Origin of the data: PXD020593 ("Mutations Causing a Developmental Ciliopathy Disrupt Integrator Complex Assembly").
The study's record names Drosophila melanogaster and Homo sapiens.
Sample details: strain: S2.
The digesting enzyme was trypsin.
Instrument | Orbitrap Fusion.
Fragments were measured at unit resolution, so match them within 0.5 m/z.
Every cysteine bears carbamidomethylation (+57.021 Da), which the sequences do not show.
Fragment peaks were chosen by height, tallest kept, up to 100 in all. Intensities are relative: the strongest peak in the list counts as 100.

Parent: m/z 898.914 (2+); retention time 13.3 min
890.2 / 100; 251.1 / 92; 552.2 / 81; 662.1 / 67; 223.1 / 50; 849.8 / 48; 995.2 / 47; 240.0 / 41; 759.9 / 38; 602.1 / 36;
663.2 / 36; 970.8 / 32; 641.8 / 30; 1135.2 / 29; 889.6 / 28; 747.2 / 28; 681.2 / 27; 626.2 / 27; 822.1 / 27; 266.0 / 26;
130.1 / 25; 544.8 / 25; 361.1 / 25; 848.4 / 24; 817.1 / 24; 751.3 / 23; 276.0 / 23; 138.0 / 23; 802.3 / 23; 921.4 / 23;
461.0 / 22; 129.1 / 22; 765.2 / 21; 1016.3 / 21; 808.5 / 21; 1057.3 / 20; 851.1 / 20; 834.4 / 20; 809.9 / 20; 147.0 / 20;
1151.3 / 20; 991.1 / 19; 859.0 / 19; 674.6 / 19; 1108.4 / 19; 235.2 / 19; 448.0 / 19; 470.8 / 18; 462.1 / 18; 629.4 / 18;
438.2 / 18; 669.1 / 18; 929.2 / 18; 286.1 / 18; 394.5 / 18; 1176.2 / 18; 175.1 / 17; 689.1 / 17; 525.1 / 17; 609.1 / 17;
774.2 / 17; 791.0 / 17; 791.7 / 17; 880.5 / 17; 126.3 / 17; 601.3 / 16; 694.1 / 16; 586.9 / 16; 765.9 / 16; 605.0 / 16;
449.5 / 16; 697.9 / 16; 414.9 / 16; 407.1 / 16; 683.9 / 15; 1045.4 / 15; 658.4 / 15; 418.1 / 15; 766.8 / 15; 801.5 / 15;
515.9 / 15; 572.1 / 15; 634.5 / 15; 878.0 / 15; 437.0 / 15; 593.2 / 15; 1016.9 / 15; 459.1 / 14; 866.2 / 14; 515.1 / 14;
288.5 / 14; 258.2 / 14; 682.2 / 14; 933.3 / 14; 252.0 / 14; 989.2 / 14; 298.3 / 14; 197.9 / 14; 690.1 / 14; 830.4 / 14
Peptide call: HLEGDHLFADGSGGQEK
How sure: firm, 99%
Modifications: none
Calculated mass: 1795.8125 Da
Matched intensity: 29%
Bond coverage: 11 of 16
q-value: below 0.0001
Source protein: Activator protein 4 (crp, Q9V406)
Location: 466-482
Residues whose order the peaks leave open: H1-L2, E3-G4, A9-D10, S12-G13, G14-Q15
Explained peaks: 147.0 -> y1; 223.1 -> a2; 251.1 -> b2; 276.0 -> y2; 437.0 -> b4; 461.0 -> y4; 552.2 -> b5; 605.0 -> y6; 662.1 -> y7; 663.2 -> y7 13C; 689.1 -> b6; 774.2 -> a7 or y15^2; 802.3 -> b7; 848.4 -> y9; 890.2 -> parent-18^2; 995.2 -> y10; 1108.4 -> y11